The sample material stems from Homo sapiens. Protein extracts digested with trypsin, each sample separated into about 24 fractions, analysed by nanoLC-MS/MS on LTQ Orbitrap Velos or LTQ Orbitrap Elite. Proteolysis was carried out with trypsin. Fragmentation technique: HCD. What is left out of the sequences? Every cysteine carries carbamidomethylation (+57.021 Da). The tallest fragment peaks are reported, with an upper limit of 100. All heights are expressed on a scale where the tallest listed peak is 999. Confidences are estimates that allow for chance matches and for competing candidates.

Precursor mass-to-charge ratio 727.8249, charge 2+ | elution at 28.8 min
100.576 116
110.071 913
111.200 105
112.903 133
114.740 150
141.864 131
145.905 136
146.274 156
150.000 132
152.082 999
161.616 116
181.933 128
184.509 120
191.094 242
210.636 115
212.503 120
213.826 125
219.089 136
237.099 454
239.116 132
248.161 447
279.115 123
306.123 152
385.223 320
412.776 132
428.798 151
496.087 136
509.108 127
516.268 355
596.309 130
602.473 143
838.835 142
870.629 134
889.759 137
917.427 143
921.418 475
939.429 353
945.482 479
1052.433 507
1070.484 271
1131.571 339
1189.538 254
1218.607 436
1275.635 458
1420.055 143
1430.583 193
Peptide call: [+42.0106]-HGSWGSGLDMHTK
Confidence: high
Theoretical neutral mass: 1453.6408 Da; Matched intensity: 38%; Observed mass: 1453.635 Da; Residues whose order the peaks leave open: H1-G2, S3-D9, T12-K13
Peak labels: 248.161 y2 | 385.223 y3 | 516.268 y4 | 237.099 b2 | 219.089 b2-H2O | 306.123 b3-H2O | 1052.433 b10-H2O | 152.082 a1 | 110.071 Imm-H